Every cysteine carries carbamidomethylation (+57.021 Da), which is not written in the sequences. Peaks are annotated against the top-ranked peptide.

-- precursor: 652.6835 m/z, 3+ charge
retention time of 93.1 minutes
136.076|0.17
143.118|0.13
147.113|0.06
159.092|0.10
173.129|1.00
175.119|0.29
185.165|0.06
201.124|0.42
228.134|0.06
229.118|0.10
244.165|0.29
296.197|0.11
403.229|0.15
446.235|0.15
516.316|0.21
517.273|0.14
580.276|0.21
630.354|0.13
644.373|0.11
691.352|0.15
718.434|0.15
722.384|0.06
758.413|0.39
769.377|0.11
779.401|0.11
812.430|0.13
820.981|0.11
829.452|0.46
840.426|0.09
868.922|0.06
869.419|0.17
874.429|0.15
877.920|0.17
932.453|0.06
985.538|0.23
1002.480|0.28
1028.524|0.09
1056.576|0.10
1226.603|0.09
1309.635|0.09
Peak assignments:
175.119  y1
403.229  y3
516.316  y4
644.373  y5
758.413  y6
829.452  y7
985.538  y9
1056.576  y10
229.118  b2
1028.524  b10
812.430  y7-NH3
769.377  b7-H2O
201.124  a2
228.134  int(AGV)
Peptide call: LDLQETSLAGVANQLLDR
P(correct): 0.99
Mods: none
Mass error: -1.9 ppm
Intensity explained: 40%
From protein: Band 3 anion transport protein (SLC4A1, P02730)
Measured neutral mass: 1955.029 Da
Order taken from the database: L1-D2, L3-L8, L16-D17

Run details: The sample analysed here came from Homo sapiens. Sample conditions: material: lung tissue; clinical group: adjacent non-malignant lung tissue; method: nanoLC-MS/MS, Q Exactive Plus, data-dependent, label-free. Ions fragmented via HCD.